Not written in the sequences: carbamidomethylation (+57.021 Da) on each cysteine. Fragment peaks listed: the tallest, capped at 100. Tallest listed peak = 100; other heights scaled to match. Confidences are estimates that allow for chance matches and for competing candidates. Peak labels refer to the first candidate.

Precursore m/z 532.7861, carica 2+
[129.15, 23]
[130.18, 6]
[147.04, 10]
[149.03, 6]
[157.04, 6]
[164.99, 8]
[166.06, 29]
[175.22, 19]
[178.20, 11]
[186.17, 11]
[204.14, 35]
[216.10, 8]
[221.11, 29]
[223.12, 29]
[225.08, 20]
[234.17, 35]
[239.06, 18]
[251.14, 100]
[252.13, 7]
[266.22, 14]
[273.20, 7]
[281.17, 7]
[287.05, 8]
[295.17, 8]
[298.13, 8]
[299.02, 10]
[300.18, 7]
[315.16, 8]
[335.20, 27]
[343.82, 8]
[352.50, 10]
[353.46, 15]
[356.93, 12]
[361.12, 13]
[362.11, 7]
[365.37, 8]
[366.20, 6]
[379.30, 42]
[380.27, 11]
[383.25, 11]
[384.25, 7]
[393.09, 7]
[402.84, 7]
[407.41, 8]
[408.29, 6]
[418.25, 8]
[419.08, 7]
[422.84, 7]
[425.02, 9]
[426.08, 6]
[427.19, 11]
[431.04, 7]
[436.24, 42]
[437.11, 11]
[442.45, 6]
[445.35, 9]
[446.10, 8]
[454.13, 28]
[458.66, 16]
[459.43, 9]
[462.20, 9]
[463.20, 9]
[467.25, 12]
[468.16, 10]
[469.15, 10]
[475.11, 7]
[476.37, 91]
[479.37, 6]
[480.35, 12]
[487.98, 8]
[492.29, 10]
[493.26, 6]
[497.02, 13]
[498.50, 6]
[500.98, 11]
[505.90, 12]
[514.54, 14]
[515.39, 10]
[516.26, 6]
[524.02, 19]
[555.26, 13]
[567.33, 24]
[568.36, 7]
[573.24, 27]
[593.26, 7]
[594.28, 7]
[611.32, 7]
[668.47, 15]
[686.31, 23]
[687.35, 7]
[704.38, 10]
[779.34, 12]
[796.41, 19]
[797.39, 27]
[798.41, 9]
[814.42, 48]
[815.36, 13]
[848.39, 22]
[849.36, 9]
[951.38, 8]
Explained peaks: [(147.04, "y1+"), (204.14, "y2+"), (335.20, "y3+"), (436.24, "y4+"), (573.24, "y5+"), (686.31, "y6+"), (343.82, "y6++"), (814.42, "y7+"), (951.38, "y8+"), (476.37, "y8++"), (251.14, "b2+"), (379.30, "b3+"), (492.29, "b4+"), (129.15, "y1-H2O+"), (186.17, "y2-H2O+"), (418.25, "y4-H2O+"), (555.26, "y5-H2O+"), (796.41, "y7-H2O+"), (797.39, "y7-NH3+"), (361.12, "b3-H2O+"), (611.32, "b5-H2O+"), (223.12, "a2+"), (524.02, "precursor-H2O++"), (380.27, "b3+ 13C"), (437.11, "y4+ 13C"), (687.35, "y6+ 13C"), (798.41, "y7-NH3+ 13C"), (815.36, "y7+ 13C")]
Rank 1: LHQLHTMGK - 99%
Modified residues: none
Elemental formula: C46H77N15O12S
Explained intensity: 47%
Bonds covered: 8 of 8
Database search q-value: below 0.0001
Stretches of unproven order: none

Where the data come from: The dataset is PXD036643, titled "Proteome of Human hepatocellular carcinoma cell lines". Derived from Homo sapiens. Experimental condition: run type: fraction series; strain: HCCLM3; material: cultured cells; health: hepatocellular carcinoma; medium: DMEM with 10% fetal bovine serum; extract: whole-cell lysate tryptic peptides, high-pH reversed-phase fractionated; fraction: 4. Digest: trypsin. How were the spectra acquired? On Q Exactive HF, using HCD. Fragment m/z values are accurate only to about 0.5.